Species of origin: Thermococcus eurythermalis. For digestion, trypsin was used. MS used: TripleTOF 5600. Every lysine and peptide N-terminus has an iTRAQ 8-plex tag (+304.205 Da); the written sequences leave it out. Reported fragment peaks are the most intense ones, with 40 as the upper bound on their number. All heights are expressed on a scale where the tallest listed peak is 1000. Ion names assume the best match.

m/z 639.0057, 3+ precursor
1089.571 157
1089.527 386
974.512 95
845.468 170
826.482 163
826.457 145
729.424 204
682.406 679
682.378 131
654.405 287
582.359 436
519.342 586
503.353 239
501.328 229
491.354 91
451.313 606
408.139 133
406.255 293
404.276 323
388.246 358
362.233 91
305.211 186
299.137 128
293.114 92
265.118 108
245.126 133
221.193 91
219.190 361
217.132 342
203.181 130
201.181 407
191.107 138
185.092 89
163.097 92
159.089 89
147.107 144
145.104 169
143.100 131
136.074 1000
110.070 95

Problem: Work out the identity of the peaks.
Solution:
- 451.31: y1 +K
- 582.36: y2 +M
- 729.42: y3 +F
- 826.48: y4 +P
- 406.26: b1 +T
- 519.34: b2 +L
- 682.41: b3 +Y
- 845.47: b4 +Y
- 974.51: b5 +E
- 1089.53: b6 +D
- 501.33: b2-H2O
- 491.35: a2
- 654.41: a3
- 217.13: int PF-CO
- 245.13: int PF
- 265.12: int YE-CO
- 293.11: int YE
- 408.14: int YED
- 136.07: Imm-Y
- 305.21: tag ion

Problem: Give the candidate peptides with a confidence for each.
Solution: TLYYEDPFMK
Probability: 0.99
Other candidates: none

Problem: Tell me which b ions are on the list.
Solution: b1, b2, b3, b4, b5 and b6.

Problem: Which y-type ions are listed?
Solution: y1, y2, y3 and y4.